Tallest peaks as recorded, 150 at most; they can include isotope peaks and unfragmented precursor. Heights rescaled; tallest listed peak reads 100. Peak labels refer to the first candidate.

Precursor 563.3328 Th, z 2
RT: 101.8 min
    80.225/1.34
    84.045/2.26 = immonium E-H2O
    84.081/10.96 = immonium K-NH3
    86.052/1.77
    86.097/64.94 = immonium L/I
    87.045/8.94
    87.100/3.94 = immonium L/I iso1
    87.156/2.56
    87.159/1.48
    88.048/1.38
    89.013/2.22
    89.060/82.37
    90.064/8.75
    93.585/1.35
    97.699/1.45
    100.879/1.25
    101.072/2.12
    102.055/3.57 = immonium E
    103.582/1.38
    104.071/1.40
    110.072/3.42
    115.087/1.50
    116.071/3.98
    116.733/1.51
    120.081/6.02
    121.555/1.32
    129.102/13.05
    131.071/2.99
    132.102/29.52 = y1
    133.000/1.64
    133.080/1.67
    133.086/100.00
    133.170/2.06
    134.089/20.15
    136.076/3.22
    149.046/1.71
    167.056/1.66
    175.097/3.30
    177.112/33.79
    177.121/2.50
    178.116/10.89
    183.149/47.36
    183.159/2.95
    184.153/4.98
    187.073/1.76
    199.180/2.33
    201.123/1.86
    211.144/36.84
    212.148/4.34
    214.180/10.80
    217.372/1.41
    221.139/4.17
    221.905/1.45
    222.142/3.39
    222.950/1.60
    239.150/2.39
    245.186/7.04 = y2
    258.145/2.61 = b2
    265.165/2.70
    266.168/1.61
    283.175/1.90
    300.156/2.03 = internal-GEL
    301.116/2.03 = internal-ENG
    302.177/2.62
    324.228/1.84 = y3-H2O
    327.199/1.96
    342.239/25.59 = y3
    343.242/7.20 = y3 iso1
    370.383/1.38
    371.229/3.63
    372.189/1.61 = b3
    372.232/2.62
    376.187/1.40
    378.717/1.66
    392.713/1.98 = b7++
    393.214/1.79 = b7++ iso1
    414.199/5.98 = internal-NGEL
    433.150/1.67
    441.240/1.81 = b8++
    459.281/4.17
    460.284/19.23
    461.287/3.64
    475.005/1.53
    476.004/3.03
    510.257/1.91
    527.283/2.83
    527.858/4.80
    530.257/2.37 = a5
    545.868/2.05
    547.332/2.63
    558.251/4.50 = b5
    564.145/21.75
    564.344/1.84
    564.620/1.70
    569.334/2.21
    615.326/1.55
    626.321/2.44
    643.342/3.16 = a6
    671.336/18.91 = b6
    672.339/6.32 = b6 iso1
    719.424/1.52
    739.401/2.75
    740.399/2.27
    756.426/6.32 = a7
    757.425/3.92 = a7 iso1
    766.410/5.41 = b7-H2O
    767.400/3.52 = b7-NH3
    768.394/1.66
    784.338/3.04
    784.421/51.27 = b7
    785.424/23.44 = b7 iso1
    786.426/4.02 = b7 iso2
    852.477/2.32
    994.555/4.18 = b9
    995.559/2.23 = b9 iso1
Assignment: KENGELLPIL (confidence 99%)
Elemental formula: C51H88N12O16 | Calculated mass: 1124.6441 Da | Intensity explained: 35% | Bond coverage: 7 of 9 | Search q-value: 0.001 | Protein match: Glutaredoxin-3 (GLRX3, O76003) | Protein's organism: Homo sapiens | Precursor neutral mass: 1124.651 Da | Order not shown by the fragments: K1-E2, G4-E5

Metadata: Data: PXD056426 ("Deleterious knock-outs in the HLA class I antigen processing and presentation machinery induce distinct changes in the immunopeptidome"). The biological material was derived from Homo sapiens. Recorded for this sample: strain: HAP1; material: cultured cells; extract: HLA class I immunopeptides (W6/32 immunoprecipitation). These peptides were analyzed without prior protease digestion. Mass spectrometer: Q Exactive HF. Fragmentation method: HCD.